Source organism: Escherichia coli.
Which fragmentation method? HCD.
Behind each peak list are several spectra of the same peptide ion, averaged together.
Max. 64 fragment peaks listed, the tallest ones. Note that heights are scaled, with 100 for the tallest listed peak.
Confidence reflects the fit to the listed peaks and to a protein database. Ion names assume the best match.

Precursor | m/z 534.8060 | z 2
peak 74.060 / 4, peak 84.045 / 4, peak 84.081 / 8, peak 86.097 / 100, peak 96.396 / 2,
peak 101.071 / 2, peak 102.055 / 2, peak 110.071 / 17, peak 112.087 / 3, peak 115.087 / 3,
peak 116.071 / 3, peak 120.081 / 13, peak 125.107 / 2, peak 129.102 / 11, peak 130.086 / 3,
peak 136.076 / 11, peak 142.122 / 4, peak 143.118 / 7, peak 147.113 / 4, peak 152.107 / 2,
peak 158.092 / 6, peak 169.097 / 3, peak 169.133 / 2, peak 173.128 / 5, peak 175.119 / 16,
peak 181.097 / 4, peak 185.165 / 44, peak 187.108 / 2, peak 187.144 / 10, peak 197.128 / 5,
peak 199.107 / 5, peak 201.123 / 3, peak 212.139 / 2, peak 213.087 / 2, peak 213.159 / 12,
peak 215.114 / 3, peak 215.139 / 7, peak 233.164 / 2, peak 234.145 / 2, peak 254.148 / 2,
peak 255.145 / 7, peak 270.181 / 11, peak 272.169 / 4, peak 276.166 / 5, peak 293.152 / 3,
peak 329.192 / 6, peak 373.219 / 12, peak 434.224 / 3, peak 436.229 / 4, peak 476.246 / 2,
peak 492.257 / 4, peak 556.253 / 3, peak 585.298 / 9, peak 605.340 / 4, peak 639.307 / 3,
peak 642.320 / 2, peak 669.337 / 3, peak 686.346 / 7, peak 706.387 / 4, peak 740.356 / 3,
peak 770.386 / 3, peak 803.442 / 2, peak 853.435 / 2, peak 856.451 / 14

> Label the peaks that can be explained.
immonium T (74.060) | immonium L/I (86.097) | immonium R-NH3 (112.087) | y1-NH3 (158.092) | y1 (175.119) | int. TP-H2O (181.097) | a2 (185.165) | int. IT-CO (187.144) | int. IT-H2O (197.128) | int. TP (199.107) | int. PD (213.087) | b2 (213.159) | int. IT (215.139) | y2-NH3 (255.145) | b3 (270.181) | y2 (272.169) | y5^2+ (293.152) | y3 (373.219) | y5 (585.298) | y6 (686.346) | y8 (856.451)

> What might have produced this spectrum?
VIGITPDTPR [very strong]

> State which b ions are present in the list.
b2 and b3.

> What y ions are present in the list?
y1, y2, y3, y5, y6 and y8.